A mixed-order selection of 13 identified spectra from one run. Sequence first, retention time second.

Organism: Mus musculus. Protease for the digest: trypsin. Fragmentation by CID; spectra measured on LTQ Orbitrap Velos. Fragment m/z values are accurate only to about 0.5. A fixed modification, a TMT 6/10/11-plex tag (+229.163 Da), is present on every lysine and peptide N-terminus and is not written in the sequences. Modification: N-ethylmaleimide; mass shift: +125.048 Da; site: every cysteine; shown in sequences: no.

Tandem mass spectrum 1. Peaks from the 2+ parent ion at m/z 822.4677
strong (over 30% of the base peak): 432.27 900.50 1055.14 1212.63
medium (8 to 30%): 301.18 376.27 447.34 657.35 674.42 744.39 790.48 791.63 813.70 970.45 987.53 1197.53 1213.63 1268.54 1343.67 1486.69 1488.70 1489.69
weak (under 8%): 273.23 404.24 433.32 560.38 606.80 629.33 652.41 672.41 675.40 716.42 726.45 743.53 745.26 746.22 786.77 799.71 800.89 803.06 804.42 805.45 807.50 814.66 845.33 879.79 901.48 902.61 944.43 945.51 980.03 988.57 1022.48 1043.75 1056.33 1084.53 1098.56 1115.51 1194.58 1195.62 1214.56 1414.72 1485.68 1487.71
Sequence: AMPQSPENIAK (0.99)
Labelled peaks: y1 = 376.27; y2 = 447.34; y3 = 560.38; y4 = 674.42; y6 = 900.50; y7 = 987.53; y8 = 1115.51; y9 = 1212.63; y9²⁺ = 606.80; y10 = 1343.67; y10²⁺ = 672.41; b1 = 301.18; b2 = 432.27; b4 = 657.35; b5 = 744.39; b7 = 970.45; b8 = 1084.53; b9 = 1197.53; b10 = 1268.54; y8-NH3 = 1098.56; y9-H2O = 1194.58; y9-NH3 = 1195.62; b5-H2O = 726.45; a1 = 273.23; a2 = 404.24; a4 = 629.33; a5 = 716.42; p-H2O²⁺ = 813.70; b2 M+1 = 433.32; y4 M+1 = 675.40; b5 M+1 = 745.26; y6 M+1 = 901.48; y7 M+1 = 988.57; y9 M+1 = 1213.63
RT (min): 28.9

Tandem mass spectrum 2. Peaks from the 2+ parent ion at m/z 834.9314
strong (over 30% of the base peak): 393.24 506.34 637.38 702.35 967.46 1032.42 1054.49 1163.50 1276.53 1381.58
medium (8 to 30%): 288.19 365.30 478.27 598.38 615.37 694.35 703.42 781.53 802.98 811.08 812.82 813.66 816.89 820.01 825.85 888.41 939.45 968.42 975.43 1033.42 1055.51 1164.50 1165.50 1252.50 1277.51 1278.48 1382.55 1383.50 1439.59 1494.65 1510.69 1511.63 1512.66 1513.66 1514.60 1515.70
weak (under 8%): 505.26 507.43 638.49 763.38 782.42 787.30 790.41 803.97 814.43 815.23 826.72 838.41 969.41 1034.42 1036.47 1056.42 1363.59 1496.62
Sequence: YIMGSGESPTELR (0.99)
Labelled peaks: y2 = 288.19; y5 = 615.37; y6 = 702.35; y8 = 888.41; y9 = 975.43; y10 = 1032.42; y11 = 1163.50; y12 = 1276.53; b1 = 393.24; b2 = 506.34; b3 = 637.38; b4 = 694.35; b5 = 781.53; b6 = 838.41; b7 = 967.46; b8 = 1054.49; b10 = 1252.50; b11 = 1381.58; b12 = 1494.65; y5-NH3 = 598.38; b5-H2O = 763.38; b8-H2O = 1036.47; b11-H2O = 1363.59; a1 = 365.30; a2 = 478.27; a7 = 939.45; p-H2O²⁺ = 825.85; b2 M+1 = 507.43; b3 M+1 = 638.49; y6 M+1 = 703.42; b5 M+1 = 782.42; b7 M+1 = 968.42; y10 M+1 = 1033.42; b8 M+1 = 1055.51; y11 M+1 = 1164.50; y12 M+1 = 1277.51; b11 M+1 = 1382.55
RT (min): 35.9

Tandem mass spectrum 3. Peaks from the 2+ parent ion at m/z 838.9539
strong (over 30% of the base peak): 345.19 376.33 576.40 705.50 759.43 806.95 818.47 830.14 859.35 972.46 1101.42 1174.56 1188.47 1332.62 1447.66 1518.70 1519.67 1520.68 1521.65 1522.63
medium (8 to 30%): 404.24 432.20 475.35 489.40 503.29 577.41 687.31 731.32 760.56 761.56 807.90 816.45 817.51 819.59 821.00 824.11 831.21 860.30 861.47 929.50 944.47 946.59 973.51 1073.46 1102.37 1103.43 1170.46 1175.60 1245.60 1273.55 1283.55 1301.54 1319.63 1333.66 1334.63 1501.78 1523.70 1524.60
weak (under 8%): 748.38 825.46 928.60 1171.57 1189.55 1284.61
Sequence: DSACQLESLK (0.99)
Labelled peaks: y1 = 376.33; y2 = 489.40; y3 = 576.40; y4 = 705.50; y5 = 818.47; y6 = 946.59; y7 = 1174.56; y8 = 1245.60; y9 = 1332.62; b1 = 345.19; b2 = 432.20; b3 = 503.29; b4 = 731.32; b5 = 859.35; b6 = 972.46; b7 = 1101.42; b8 = 1188.47; b9 = 1301.54; y4-H2O = 687.31; y6-H2O = 928.60; y6-NH3 = 929.50; b8-H2O = 1170.46; b9-H2O = 1283.55; a2 = 404.24; a3 = 475.35; a6 = 944.47; a7 = 1073.46; a9 = 1273.55; p-H2O²⁺ = 830.14; y3 M+1 = 577.41; y5 M+1 = 819.59; b5 M+1 = 860.30; b6 M+1 = 973.51; b7 M+1 = 1102.37; y7 M+1 = 1175.60; b8 M+1 = 1189.55; y9 M+1 = 1333.66
RT (min): 45.8

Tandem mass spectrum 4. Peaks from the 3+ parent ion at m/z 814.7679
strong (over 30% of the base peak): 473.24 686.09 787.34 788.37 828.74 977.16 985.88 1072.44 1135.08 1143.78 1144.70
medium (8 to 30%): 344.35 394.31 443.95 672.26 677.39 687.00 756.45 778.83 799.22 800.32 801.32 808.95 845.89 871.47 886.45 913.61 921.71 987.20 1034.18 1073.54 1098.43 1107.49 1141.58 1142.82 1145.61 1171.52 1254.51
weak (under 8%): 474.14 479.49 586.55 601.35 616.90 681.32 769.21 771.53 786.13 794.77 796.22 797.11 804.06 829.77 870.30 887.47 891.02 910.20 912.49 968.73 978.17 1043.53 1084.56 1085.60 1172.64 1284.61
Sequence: GADQADVADVLGTALEELNRR (0.99)
Labelled peaks: y5²⁺ = 344.35; y12²⁺ = 686.09; y14²⁺ = 778.83; y15²⁺ = 828.74; y17²⁺ = 921.71; y18²⁺ = 985.88; b3 = 473.24; b4 = 601.35; b5 = 672.26; b6 = 787.34; b6²⁺ = 394.31; b7 = 886.45; b7²⁺ = 443.95; b9 = 1072.44; b10 = 1171.52; b11 = 1284.61; b20²⁺ = 1135.08; y9-NH3 = 1084.56; y10-NH3 = 1141.58; y19-H2O²⁺ = 1034.18; p-H2O³⁺ = 808.95; b3 M+1 = 474.14; b6 M+1 = 788.37; b7 M+1 = 887.47; b9 M+1 = 1073.54; b10 M+1 = 1172.64
RT (min): 114.3

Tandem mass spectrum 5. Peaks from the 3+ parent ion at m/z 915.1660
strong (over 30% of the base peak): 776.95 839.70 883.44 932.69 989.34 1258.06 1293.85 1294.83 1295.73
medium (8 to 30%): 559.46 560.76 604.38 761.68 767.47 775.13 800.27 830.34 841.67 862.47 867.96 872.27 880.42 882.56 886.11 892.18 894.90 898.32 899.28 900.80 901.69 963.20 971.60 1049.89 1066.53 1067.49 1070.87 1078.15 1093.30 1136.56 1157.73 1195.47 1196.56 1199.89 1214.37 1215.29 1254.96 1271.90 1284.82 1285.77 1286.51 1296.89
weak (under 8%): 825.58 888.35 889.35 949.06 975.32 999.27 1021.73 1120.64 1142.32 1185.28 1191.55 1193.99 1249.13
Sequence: SLESTTLTEKEGEIYCK (0.99)
Labelled peaks: y2 = 604.38; y3 = 767.47; y4 = 880.42; y6 = 1066.53; y7 = 1195.47; y8²⁺ = 776.95; y9²⁺ = 841.67; y10²⁺ = 892.18; y12²⁺ = 999.27; y13²⁺ = 1049.89; y14²⁺ = 1093.30; y15²⁺ = 1157.73; y16²⁺ = 1214.37; b3 = 559.46; b9 = 1191.55; b10²⁺ = 775.13; b11²⁺ = 839.70; b12²⁺ = 867.96; b13²⁺ = 932.69; b14²⁺ = 989.34; b15²⁺ = 1070.87; y4-H2O = 862.47; y6 M+1 = 1067.49
RT (min): 58.7

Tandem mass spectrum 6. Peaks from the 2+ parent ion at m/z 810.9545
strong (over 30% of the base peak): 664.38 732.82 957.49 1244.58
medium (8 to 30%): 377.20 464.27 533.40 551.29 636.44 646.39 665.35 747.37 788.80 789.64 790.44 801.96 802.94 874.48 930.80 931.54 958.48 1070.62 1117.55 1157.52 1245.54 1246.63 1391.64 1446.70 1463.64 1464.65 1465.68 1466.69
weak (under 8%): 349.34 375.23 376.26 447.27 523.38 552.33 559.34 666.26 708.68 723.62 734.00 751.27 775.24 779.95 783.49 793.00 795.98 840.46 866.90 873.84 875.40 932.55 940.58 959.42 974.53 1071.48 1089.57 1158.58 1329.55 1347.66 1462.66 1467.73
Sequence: FSSLPLGWETVR (0.99)
Labelled peaks: y3 = 375.23; y6 = 747.37; y8 = 957.49; y9 = 1070.62; y10 = 1157.52; y11 = 1244.58; b1 = 377.20; b2 = 464.27; b3 = 551.29; b4 = 664.38; b6 = 874.48; b7 = 931.54; b8 = 1117.55; b9 = 1246.63; b10 = 1347.66; b11 = 1446.70; b3-H2O = 533.40; b4-H2O = 646.39; a1 = 349.34; a3 = 523.38; a4 = 636.44; a8 = 1089.57; p-H2O²⁺ = 801.96; b3 M+1 = 552.33; b4 M+1 = 665.35; b6 M+1 = 875.40; b7 M+1 = 932.55; y8 M+1 = 958.48; y9 M+1 = 1071.48; y10 M+1 = 1158.58; y11 M+1 = 1245.54
RT (min): 87.2

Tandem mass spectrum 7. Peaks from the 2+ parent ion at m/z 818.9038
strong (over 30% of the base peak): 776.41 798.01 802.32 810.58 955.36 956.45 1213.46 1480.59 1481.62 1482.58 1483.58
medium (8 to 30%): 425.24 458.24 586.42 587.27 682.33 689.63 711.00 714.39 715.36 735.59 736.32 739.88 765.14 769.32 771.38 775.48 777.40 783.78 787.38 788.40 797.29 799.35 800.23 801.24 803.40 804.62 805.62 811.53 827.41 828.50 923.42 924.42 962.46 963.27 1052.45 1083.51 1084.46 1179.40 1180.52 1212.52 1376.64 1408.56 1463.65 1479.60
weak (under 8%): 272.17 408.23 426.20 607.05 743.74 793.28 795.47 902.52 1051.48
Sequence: CQQLQQEYSR (0.99)
Labelled peaks: y3 = 425.24; y5 = 682.33; y7 = 923.42; y8 = 1051.48; y9 = 1179.40; b1 = 458.24; b2 = 586.42; b3 = 714.39; b4 = 827.41; b5 = 955.36; b6 = 1083.51; b7 = 1212.52; y3-NH3 = 408.23; y6-NH3 = 793.28; a4 = 799.35
RT (min): 22.5

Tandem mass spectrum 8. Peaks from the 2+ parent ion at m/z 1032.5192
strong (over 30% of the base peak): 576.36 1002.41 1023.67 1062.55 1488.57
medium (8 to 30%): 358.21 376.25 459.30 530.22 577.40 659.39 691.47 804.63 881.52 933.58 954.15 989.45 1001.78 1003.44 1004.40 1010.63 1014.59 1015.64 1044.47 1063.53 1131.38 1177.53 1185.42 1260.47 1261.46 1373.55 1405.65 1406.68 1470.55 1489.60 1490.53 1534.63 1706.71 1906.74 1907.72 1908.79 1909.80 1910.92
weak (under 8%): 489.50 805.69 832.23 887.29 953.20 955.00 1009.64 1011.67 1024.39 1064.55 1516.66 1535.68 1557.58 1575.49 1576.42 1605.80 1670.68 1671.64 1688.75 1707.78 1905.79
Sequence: QTAECDEEIDSLK (0.99)
Labelled peaks: y1 = 376.25; y2 = 489.50; y3 = 576.36; y4 = 691.47; y5 = 804.63; y6 = 933.58; y7 = 1062.55; y8 = 1177.53; y9 = 1405.65; y10 = 1534.63; y11 = 1605.80; y12 = 1706.71; b1 = 358.21; b2 = 459.30; b3 = 530.22; b4 = 659.39; b5 = 887.29; b6 = 1002.41; b7 = 1131.38; b8 = 1260.47; b9 = 1373.55; b10 = 1488.57; b11 = 1575.49; y7-H2O = 1044.47; y10-H2O = 1516.66; b10-H2O = 1470.55; b11-H2O = 1557.58; b12-H2O = 1670.68; p-H2O²⁺ = 1023.67; y3 M+1 = 577.40; y5 M+1 = 805.69; b6 M+1 = 1003.44; y7 M+1 = 1063.53; b8 M+1 = 1261.46; y9 M+1 = 1406.68; b10 M+1 = 1489.60; y10 M+1 = 1535.68; b11 M+1 = 1576.42; y12 M+1 = 1707.78
RT (min): 45.5

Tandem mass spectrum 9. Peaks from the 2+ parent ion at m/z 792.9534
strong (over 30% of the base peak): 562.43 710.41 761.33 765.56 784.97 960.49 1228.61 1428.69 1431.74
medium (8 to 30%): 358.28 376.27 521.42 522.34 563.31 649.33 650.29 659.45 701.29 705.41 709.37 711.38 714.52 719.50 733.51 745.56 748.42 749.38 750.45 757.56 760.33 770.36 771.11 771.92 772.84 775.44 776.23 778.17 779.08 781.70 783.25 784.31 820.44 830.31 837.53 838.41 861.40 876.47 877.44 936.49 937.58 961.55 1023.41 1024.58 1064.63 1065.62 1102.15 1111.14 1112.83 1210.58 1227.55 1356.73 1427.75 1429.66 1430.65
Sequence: QYQVQFWK (0.99)
Labelled peaks: y1 = 376.27; y2 = 562.43; y3 = 709.37; y4 = 837.53; y5 = 936.49; y6 = 1064.63; y7 = 1227.55; b2 = 521.42; b3 = 649.33; b4 = 748.42; b5 = 876.47; b6 = 1023.41; y4-NH3 = 820.44; b1 or y1-H2O = 358.28; y2 M+1 = 563.31
RT (min): 50.0

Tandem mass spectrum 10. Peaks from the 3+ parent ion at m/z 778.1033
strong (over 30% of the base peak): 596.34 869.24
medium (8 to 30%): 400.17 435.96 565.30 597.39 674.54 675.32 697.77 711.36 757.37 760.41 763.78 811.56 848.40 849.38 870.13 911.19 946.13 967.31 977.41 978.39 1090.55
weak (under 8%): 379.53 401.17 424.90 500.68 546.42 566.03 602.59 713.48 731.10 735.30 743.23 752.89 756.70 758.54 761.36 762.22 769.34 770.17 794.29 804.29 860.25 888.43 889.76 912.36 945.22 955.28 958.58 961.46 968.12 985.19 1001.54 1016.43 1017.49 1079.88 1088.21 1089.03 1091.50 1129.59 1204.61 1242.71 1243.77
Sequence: QTSQTLQLLIEHDPVPQR (0.99)
Labelled peaks: y3 = 400.17; y5 = 596.34; y6 = 711.36; y7 = 848.40; y8 = 977.41; y9 = 1090.55; b6 = 888.43; b7 = 1016.43; b8 = 1129.59; b8²⁺ = 565.30; b9 = 1242.71; b12²⁺ = 811.56; b13²⁺ = 869.24; b15²⁺ = 967.31; b5-H2O = 757.37; y5 M+1 = 597.39; b7 M+1 = 1017.49; y9 M+1 = 1091.50; b9 M+1 = 1243.77
RT (min): 60.5

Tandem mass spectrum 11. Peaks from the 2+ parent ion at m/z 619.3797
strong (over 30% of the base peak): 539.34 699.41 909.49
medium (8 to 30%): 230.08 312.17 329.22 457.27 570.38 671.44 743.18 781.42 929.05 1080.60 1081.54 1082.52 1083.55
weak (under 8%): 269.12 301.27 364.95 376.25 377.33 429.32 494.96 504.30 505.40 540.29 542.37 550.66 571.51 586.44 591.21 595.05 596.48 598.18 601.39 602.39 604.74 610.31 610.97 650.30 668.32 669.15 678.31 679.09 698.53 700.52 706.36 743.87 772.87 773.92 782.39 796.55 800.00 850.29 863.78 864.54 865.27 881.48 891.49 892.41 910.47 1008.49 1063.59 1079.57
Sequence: VQLEPIPGR (0.99)
Labelled peaks: y5 = 539.34; y6 = 668.32; y7 = 781.42; y8 = 909.49; b2 = 457.27; b3 = 570.38; b4 = 699.41; b5 = 796.55; b8 = 1063.59; y3-NH3 = 312.17; y6-H2O = 650.30; a1 = 301.27; a2 = 429.32; a3 = 542.37; a4 = 671.44; b1 or y3 = 329.22; p-H2O²⁺ = 610.31; y5 M+1 = 540.29; b3 M+1 = 571.51; y6 M+1 = 669.15; b4 M+1 = 700.52; y7 M+1 = 782.39; y8 M+1 = 910.47
RT (min): 33.1

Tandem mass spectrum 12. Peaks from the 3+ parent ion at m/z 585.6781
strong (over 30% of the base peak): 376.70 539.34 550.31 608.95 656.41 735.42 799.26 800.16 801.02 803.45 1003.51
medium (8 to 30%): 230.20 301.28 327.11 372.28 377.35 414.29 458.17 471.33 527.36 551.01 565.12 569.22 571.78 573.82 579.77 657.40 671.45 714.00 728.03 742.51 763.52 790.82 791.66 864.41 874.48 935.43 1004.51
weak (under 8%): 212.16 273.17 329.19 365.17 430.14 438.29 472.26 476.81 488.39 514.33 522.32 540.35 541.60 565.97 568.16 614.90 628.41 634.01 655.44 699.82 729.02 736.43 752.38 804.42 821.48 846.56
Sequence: ALLEFAEGRPLGPR (0.99)
Labelled peaks: y3 = 329.19; y5 = 539.34; y7 = 752.38; y7²⁺ = 376.70; y9²⁺ = 476.81; y10²⁺ = 550.31; y11²⁺ = 614.90; y12²⁺ = 671.45; y13²⁺ = 728.03; b1 = 301.28; b2 = 414.29; b3 = 527.36; b4 = 656.41; b5 = 803.45; b6 = 874.48; b7 = 1003.51; b9²⁺ = 608.95; b11²⁺ = 714.00; b12²⁺ = 742.51; b13²⁺ = 790.82; y8-NH3 = 864.41; a1 = 273.17; a4 = 628.41; a6 = 846.56; p-H2O³⁺ = 579.77; y5 M+1 = 540.35; b5 M+1 = 804.42; b7 M+1 = 1004.51
RT (min): 58.3

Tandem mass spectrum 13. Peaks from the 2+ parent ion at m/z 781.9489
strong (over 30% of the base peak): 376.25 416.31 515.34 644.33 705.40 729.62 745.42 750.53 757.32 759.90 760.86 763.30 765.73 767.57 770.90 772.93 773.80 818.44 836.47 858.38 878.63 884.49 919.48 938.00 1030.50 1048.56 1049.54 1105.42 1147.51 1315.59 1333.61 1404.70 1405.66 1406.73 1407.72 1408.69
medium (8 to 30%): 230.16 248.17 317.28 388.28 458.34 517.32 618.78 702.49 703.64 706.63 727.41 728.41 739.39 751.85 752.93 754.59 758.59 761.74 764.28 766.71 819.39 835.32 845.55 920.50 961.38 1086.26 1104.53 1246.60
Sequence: SVVETLCTK (0.99)
Labelled peaks: y1 = 376.25; y3 = 705.40; y4 = 818.44; y5 = 919.48; y6 = 1048.56; y7 = 1147.51; y8 = 1246.60; b1 = 317.28; b2 = 416.31; b3 = 515.34; b4 = 644.33; b5 = 745.42; b6 = 858.38; b5-H2O = 727.41; a2 = 388.28; p-H2O²⁺ = 772.93; y4 M+1 = 819.39; y5 M+1 = 920.50; y6 M+1 = 1049.54
RT (min): 52.8